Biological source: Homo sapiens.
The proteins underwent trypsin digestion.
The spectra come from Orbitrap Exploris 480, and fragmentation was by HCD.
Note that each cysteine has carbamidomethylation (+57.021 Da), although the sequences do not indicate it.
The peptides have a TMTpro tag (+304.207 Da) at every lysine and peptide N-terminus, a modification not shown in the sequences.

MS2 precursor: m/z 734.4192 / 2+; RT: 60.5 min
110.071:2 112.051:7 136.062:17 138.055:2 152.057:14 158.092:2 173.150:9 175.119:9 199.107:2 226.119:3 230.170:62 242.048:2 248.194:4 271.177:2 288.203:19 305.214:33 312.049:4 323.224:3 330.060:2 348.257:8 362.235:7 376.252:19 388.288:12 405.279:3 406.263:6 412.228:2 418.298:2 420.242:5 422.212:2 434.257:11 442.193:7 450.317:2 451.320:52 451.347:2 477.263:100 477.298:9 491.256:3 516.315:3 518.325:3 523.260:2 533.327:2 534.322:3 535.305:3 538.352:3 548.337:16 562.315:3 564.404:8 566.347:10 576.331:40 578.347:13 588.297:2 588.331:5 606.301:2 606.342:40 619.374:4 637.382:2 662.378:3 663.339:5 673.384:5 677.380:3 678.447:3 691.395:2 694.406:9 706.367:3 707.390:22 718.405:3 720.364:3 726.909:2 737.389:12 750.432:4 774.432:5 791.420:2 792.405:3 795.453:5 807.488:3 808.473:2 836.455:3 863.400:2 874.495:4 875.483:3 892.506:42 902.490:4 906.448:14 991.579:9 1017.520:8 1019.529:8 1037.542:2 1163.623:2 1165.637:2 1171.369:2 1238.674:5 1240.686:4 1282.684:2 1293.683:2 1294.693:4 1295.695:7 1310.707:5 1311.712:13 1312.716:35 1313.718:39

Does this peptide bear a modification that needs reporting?
None.

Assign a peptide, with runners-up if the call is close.
GDVPTQDK [99%]

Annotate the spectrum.
305.214 cleaved tag; 362.235 b1; 442.193 int. PTQD; 451.320 y1; 477.263 b2; 548.337 a3; 566.347 y2; 576.331 b3; 673.384 b4; 677.380 y3-NH3; 694.406 y3; 774.432 b5; 795.453 y4; 874.495 y5-H2O; 875.483 y5-NH3; 892.506 y5; 902.490 b6; 991.579 y6; 1017.520 b7

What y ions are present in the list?
y1, y2, y3, y4, y5 and y6.